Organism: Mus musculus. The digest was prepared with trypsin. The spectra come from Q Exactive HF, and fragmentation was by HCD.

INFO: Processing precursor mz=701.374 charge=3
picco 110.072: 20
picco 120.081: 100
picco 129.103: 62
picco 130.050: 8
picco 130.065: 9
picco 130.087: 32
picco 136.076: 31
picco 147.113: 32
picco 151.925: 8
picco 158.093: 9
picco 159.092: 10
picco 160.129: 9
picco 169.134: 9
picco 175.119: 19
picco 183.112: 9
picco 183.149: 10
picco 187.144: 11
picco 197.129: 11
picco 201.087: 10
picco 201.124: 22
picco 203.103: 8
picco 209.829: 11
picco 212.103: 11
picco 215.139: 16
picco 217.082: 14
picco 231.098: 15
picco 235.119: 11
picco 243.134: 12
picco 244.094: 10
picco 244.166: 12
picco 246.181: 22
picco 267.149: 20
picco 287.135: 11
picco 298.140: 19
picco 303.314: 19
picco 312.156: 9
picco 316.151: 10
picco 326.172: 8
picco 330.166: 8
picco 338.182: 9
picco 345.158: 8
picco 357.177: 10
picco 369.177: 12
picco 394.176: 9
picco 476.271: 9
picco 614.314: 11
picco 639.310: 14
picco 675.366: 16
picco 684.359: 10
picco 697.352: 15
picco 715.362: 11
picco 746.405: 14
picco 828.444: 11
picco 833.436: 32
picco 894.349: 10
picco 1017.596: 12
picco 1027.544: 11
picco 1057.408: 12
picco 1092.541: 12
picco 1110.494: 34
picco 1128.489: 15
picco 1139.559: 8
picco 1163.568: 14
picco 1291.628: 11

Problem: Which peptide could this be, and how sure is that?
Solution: KEEVQTLQAELSAAQTEVK
Confidence: very strong

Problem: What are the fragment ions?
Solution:
ion	m/z
y1-H2O	129.103
y1-NH3	130.087
y1	147.113
b4-NH3^2	235.119
y2	246.181
int(ELS-H2O)	312.156
int(ELS)	330.166
int(EVQ)	357.177
b3-H2O	369.177
y4	476.271
b5	614.314
y6	675.366
b6-H2O	697.352
b6	715.362
y7	746.405
b7	828.444
y8	833.436
b9	1027.544
b10-NH3	1139.559

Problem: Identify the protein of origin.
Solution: Coiled-coil domain-containing protein 186 (Ccdc186, Q8C9S4), residues 668 to 686.

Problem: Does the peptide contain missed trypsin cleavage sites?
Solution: missed=1; after K1.